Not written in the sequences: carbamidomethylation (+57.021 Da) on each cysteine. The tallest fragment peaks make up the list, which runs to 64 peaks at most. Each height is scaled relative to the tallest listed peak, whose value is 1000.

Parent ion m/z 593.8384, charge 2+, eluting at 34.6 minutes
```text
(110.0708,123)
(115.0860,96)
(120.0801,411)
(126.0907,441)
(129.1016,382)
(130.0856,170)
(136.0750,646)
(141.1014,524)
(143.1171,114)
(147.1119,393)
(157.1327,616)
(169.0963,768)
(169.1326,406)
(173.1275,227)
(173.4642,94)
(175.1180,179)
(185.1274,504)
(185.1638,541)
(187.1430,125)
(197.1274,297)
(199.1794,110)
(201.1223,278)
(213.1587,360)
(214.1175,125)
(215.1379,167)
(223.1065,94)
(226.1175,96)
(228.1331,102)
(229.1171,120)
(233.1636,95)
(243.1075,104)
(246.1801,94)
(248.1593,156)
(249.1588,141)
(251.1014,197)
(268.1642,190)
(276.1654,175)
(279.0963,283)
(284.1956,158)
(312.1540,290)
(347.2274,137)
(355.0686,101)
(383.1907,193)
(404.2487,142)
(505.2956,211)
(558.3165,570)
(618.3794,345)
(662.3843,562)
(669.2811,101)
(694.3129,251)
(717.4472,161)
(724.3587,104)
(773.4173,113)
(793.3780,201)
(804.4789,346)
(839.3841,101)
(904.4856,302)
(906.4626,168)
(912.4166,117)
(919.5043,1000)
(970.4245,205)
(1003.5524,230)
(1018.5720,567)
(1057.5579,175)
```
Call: APVDSVLTGTVK (confidence 0.99)
PTMs: none | Formula: C52H91N13O18 | Theoretical neutral mass: 1185.6605 Da | Mass error: +1.5 ppm | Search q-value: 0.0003 | Stretches of unproven order: none
Peak annotations:
```text
(110.0708,123) <unassigned>
(115.0860,96) <unassigned>
(120.0801,411) <unassigned>
(126.0907,441) <unassigned>
(129.1016,382) <y1-18>
(130.0856,170) <y1-17>
(136.0750,646) <unassigned>
(141.1014,524) <a2>
(143.1171,114) <unassigned>
(147.1119,393) <y1>
(157.1327,616) <unassigned>
(169.0963,768) <b2>
(169.1326,406) <unassigned>
(173.1275,227) <unassigned>
(173.4642,94) <unassigned>
(175.1180,179) <unassigned>
(185.1274,504) <unassigned>
(185.1638,541) <unassigned>
(187.1430,125) <unassigned>
(197.1274,297) <unassigned>
(199.1794,110) <unassigned>
(201.1223,278) <unassigned>
(213.1587,360) <unassigned>
(214.1175,125) <unassigned>
(215.1379,167) <unassigned>
(223.1065,94) <unassigned>
(226.1175,96) <unassigned>
(228.1331,102) <unassigned>
(229.1171,120) <unassigned>
(233.1636,95) <unassigned>
(243.1075,104) <unassigned>
(246.1801,94) <y2>
(248.1593,156) <unassigned>
(249.1588,141) <unassigned>
(251.1014,197) <unassigned>
(268.1642,190) <b3>
(276.1654,175) <unassigned>
(279.0963,283) <unassigned>
(284.1956,158) <unassigned>
(312.1540,290) <int. PVD>
(347.2274,137) <y3>
(355.0686,101) <unassigned>
(383.1907,193) <b4>
(404.2487,142) <y4>
(505.2956,211) <y5>
(558.3165,570) <y11(2+)>
(618.3794,345) <y6>
(662.3843,562) <unassigned>
(669.2811,101) <unassigned>
(694.3129,251) <unassigned>
(717.4472,161) <y7>
(724.3587,104) <unassigned>
(773.4173,113) <unassigned>
(793.3780,201) <unassigned>
(804.4789,346) <y8>
(839.3841,101) <unassigned>
(904.4856,302) <unassigned>
(906.4626,168) <unassigned>
(912.4166,117) <unassigned>
(919.5043,1000) <y9>
(970.4245,205) <unassigned>
(1003.5524,230) <unassigned>
(1018.5720,567) <y10>
(1057.5579,175) <unassigned>
```

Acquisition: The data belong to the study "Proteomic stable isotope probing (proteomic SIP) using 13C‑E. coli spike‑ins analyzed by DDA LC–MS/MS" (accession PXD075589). The sample: organism: mouse gut microbiome with Escherichia coli spike-in; material: feces peptides spiked with E. coli peptides; treatment: 13C-labeled E. coli peptide spike-in; dose: 50 atom% 13C. Digestion of the proteins employed trypsin. The mass spectrometer used was Orbitrap Fusion, with HCD as the fragmentation method.